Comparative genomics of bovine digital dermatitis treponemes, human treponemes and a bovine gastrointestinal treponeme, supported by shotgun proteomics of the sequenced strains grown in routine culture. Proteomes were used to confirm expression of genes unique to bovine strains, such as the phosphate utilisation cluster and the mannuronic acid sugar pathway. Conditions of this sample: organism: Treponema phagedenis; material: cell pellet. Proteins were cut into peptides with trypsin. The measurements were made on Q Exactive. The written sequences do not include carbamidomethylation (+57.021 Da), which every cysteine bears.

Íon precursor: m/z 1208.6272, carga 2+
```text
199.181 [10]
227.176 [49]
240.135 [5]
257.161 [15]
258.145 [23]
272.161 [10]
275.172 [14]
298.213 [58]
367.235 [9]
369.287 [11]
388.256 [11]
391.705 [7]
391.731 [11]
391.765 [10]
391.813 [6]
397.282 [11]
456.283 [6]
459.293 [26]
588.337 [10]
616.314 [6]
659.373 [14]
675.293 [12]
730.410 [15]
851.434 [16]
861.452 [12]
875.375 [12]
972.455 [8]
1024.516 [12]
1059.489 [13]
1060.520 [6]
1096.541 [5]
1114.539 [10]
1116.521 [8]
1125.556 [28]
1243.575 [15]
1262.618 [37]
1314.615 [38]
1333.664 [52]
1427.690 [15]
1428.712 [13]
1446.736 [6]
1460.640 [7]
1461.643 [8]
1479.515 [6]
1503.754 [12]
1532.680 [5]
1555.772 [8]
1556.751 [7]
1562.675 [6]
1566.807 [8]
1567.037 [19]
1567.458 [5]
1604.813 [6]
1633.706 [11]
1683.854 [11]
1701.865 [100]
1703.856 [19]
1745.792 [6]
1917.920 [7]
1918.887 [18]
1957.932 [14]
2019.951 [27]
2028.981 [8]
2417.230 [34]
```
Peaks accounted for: 199.181 a2; 227.176 b2; 257.161 y2-H2O; 258.145 y2-NH3; 272.161 internal-AVT; 275.172 y2; 298.213 b3; 369.287 a4; 388.256 y3; 397.282 b4; 459.293 y4; 588.337 y5; 659.373 y6; 730.410 y7; 851.434 y16++; 861.452 y8; 1024.516 y9; 1125.556 y10; 1262.618 y11; 1333.664 y12; 1446.736 y13; 1503.754 y14; 1604.813 y15; 1683.854 y16-H2O; 1701.865 y16; 1957.932 b19; 2019.951 y19; 2028.981 b20
Assignment: LLAVTGCPTGIAHTYMAAEALQK
Certainty: 0.99
Runners-up: -
Modifications: only the fixed ones
Elemental formula: C106H174N28O32S2
Monoisotopic mass: 2415.2290 Da
Error: +4.5 ppm
Share of listed intensity explained: 61%
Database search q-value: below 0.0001
Protein: PTS fructose transporter subunit IIC (fruA, A0A0B7GV04)
Observed mass: 2415.240 Da
Residues whose order the peaks leave open: T5-C7, Q22-K23